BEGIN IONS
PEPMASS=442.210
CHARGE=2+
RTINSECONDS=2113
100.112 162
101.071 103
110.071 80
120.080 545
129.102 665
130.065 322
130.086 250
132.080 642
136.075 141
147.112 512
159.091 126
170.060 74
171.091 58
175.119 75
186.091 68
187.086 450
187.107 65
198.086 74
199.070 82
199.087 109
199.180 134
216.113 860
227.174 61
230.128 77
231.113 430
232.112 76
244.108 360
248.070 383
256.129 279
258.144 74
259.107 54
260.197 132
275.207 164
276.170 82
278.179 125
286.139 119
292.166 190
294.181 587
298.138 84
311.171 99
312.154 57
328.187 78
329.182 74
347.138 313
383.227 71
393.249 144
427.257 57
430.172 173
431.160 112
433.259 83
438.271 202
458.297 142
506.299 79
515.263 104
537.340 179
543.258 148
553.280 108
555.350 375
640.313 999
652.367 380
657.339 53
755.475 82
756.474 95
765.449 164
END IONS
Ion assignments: 147.112 y1, 294.181 y2, 393.249 y3, 553.280 y4, 640.313 y5, 244.108 b2, 129.102 y1-H2O, 130.086 y1-NH3, 276.170 y2-H2O, 216.113 a2, 347.138 int SC(+57.02)V, 120.080 Imm-F, 159.091 Imm-W
Sequence: GWSC(+57.02)VFK
How sure: 99%
Molecular formula: C41H58N10O10S; Monoisotopic mass: 882.4058 Da; Share of listed intensity explained: 42%; Cleavages seen: 5 of 6

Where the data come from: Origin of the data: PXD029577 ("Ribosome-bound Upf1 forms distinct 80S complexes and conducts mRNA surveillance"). The sample originates from Saccharomyces cerevisiae. Experimental condition: method: Orbitrap Fusion Lumos, C-terminal FLAG tag dataset. Enzymatic digestion was performed using trypsin.